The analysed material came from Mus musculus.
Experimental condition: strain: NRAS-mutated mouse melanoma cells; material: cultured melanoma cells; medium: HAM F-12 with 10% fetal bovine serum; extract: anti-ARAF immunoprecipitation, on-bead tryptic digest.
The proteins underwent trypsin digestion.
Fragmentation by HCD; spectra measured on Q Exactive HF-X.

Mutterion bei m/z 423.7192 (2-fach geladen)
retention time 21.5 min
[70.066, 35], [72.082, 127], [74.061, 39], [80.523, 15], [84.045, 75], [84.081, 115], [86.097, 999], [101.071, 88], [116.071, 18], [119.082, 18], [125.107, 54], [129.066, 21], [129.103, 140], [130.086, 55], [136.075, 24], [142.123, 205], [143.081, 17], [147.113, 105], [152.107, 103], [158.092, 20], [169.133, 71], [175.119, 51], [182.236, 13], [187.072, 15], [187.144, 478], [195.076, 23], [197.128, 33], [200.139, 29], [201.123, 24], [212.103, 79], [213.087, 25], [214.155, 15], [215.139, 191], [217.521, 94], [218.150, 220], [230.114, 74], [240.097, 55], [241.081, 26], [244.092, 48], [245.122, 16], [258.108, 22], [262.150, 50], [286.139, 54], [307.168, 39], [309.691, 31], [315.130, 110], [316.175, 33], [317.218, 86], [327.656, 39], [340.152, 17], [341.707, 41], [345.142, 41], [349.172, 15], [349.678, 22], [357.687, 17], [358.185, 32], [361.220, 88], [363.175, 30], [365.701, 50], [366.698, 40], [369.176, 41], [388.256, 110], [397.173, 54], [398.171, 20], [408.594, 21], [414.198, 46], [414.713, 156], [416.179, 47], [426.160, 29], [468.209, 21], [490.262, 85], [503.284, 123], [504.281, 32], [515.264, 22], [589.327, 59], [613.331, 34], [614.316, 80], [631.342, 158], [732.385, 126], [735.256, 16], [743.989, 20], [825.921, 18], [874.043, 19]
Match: QEVEVSR, firm, 99%
Formula: C34H59N11O14; Theoretical neutral mass: 845.4243 Da; Precursor mass error: -0.5 ppm; Backbone bonds with an ion: 5 of 6; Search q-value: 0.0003; Protein match: Ubiquitin carboxyl-terminal hydrolase 10 (Usp10, P52479); Position in protein: 659-665; Organism: Mus musculus; Observed mass: 845.424 Da
Peak assignments:
precursor-H2O++ 414.71
imm V 72.08
a_1 101.07
y_3 361.22
y_4 490.26
imm E-H2O 84.05
a_2 230.11
y_5 589.33
b_2-H2O 240.10
y_1 175.12
y_2 262.15
b_2-NH3 241.08
b_2 258.11
b_4-H2O 468.21
y_1-NH3 158.09
b_3-NH3 340.15
y_2-NH3 245.12